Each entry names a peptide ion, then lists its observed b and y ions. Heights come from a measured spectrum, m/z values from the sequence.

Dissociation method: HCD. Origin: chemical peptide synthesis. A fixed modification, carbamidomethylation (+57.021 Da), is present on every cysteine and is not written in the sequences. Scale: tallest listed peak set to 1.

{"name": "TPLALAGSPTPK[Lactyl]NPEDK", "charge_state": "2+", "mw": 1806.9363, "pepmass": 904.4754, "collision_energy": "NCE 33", "msms": {"383.2289": [1.000, "b_4"], "1241.6008": [0.976, "y_11"], "899.4469": [0.920, "y_7"], "1312.6379": [0.875, "y_12"], "1097.5474": [0.785, "y_9"], "488.2351": [0.746, "y_4"], "1425.7220": [0.472, "y_13"], "496.3130": [0.435, "b_5"], "312.1918": [0.422, "b_3"], "602.2780": [0.366, "y_5"], "147.1128": [0.357, "y_1"], "199.1077": [0.346, "b_2"], "1184.5793": [0.274, "y_10"], "567.3501": [0.235, "b_6"], "1609.8431": [0.179, "y_15"]}}

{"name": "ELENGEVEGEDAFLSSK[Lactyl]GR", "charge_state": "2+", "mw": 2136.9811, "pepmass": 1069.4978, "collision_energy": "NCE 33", "msms": {"1238.6012": [1.000, "y_11"], "1367.6438": [0.806, "y_12"], "606.3206": [0.564, "y_5"], "937.5101": [0.539, "y_8"], "1466.7122": [0.438, "y_13"], "1052.5371": [0.432, "y_9"], "719.4046": [0.364, "y_6"], "866.4730": [0.352, "y_7"], "175.1190": [0.351, "y_1"], "519.2885": [0.320, "y_4"], "232.1404": [0.291, "y_2"], "243.1339": [0.202, "b_2"]}}

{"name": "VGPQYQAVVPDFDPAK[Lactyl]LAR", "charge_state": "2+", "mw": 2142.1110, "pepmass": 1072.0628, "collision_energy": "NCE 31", "msms": {"1201.6212": [1.000, "y_10"], "727.4461": [0.563, "y_6"], "1300.6896": [0.436, "y_11"], "843.4359": [0.194, "b_8"], "744.3675": [0.168, "b_7"], "1470.7952": [0.163, "y_13"], "942.5043": [0.147, "b_9"], "1399.7579": [0.128, "y_12"], "673.3304": [0.105, "b_6"], "989.5414": [0.102, "y_8"], "545.2719": [0.102, "b_5"], "382.2085": [0.095, "b_4"], "1104.5684": [0.072, "y_9"], "1598.8536": [0.064, "y_14"], "175.1190": [0.063, "y_1"], "359.2401": [0.051, "y_3"], "842.4730": [0.042, "y_7"], "1761.9170": [0.033, "y_15"], "254.1499": [0.030, "b_3"], "246.1561": [0.027, "y_2"], "559.3562": [0.026, "y_4"], "1022.5286": [0.023, "y_18 2+"], "1039.5571": [0.017, "b_10"], "1416.6794": [0.008, "b_13"]}}